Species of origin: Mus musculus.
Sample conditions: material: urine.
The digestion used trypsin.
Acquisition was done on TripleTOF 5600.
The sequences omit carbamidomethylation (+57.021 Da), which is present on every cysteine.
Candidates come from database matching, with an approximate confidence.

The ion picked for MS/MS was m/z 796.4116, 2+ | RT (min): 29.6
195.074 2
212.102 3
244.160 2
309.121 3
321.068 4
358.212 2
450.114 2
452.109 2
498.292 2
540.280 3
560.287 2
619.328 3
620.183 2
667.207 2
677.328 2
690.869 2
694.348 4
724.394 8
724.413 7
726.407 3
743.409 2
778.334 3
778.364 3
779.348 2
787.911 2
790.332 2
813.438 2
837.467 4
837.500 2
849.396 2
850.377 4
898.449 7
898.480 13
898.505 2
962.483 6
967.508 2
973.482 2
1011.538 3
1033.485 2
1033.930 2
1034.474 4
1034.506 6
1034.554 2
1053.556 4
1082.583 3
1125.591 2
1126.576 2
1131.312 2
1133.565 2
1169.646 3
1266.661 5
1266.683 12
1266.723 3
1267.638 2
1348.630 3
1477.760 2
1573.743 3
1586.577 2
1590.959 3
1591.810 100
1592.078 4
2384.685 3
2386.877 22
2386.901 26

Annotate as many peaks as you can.
560.29 y4
898.48 y7
1011.54 y8
1082.58 y9
1169.65 y10
1266.68 y11
690.87 y12^2
1477.76 y13
212.10 b2
694.35 b7
195.07 b2-17
309.12 b3-17
677.33 b7-17
787.91 p-17^2
1591.81 p

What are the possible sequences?
#1 NPNPSALPQLQEQR: 99%

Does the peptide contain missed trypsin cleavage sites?
None were missed.